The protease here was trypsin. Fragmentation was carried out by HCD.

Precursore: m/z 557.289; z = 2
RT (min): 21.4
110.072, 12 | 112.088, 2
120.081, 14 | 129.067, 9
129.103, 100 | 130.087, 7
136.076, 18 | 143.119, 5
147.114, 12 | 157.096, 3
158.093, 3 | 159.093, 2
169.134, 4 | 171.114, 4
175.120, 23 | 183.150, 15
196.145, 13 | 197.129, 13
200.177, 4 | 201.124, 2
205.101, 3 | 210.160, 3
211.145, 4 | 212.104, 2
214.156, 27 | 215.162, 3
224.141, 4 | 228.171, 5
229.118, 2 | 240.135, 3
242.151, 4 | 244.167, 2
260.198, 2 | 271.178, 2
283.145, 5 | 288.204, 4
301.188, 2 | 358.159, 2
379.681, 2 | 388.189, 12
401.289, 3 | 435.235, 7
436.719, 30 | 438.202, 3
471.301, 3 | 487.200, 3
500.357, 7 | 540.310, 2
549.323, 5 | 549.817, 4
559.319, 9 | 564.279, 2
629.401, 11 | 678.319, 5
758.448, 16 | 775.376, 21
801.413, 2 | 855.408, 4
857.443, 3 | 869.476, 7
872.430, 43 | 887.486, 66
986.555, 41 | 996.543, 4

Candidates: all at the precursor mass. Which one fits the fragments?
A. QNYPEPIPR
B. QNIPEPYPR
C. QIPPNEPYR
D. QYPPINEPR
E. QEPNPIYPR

It is C, QIPPNEPYR. Count of matched b and y ions: 1 for A, 2 for B, 9 for C, 1 for D and 2 for E.

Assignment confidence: 0.99
Ions assigned: 175.12 [y1]; 435.24 [y3]; 564.28 [y4]; 678.32 [y5]; 775.38 [y6]; 388.19 [y6++]; 872.43 [y7]; 436.72 [y7++]; 242.15 [b2]; 158.09 [y1-NH3]; 379.68 [y6-NH3++]; 855.41 [y7-NH3]; 224.14 [b2-H2O]; 214.16 [a2]; 438.20 [int. PPNE]; 112.09 [imm R-NH3]; 136.08 [imm Y]